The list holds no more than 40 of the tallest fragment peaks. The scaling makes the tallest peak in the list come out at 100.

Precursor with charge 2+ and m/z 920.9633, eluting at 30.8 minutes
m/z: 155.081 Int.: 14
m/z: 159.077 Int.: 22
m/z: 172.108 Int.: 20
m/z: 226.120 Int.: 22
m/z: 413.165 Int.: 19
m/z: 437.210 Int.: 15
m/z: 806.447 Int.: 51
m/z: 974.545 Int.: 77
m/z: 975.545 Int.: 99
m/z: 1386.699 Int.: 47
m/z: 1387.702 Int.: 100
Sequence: SAAPGAPDAEPAPPPTPAAR - 60%
Labelled peaks:
m/z: 155.081 Int.: 14 internal-PG
m/z: 159.077 Int.: 22 b2+
m/z: 172.108 Int.: 20 ?
m/z: 226.120 Int.: 22 internal-APG
m/z: 413.165 Int.: 19 internal-PDAE
m/z: 437.210 Int.: 15 b6-H2O+
m/z: 806.447 Int.: 51 y8+
m/z: 974.545 Int.: 77 y10+
m/z: 975.545 Int.: 99 ?
m/z: 1386.699 Int.: 47 y14+
m/z: 1387.702 Int.: 100 ?

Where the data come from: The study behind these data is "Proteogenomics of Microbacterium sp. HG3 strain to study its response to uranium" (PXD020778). The biological material was derived from Microbacterium sp. Sample conditions: strain: HG3. Proteolytic enzyme: trypsin. Which instrument? Q Exactive HF.